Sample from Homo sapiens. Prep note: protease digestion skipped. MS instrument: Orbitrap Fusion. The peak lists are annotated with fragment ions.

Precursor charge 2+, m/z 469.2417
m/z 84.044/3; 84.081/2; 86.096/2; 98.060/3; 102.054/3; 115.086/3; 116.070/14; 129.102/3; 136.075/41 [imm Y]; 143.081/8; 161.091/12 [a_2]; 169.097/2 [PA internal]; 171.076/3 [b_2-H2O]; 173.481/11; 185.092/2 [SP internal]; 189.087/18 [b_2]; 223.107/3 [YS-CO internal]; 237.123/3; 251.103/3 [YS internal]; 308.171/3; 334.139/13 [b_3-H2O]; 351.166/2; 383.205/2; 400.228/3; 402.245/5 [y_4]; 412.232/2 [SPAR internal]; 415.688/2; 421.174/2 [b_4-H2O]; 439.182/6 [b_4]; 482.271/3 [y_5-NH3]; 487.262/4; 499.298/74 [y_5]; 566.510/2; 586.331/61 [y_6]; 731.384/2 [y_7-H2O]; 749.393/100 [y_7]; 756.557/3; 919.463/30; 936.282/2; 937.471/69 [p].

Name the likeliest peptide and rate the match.
STYSPARGV
Assignment confidence: very strong

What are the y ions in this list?
y4, y5, y6 and y7.

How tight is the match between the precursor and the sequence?
The deviation from the calculated m/z of 469.2405 is +2.5 ppm.

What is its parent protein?
Chloride channel CLIC-like protein 1 (CLCC1, Q96S66), residues 529 to 537.

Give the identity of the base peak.
The signal at m/z 749.393 is annotated y_7: the last 7 residues (YSPARGV), charge 1+.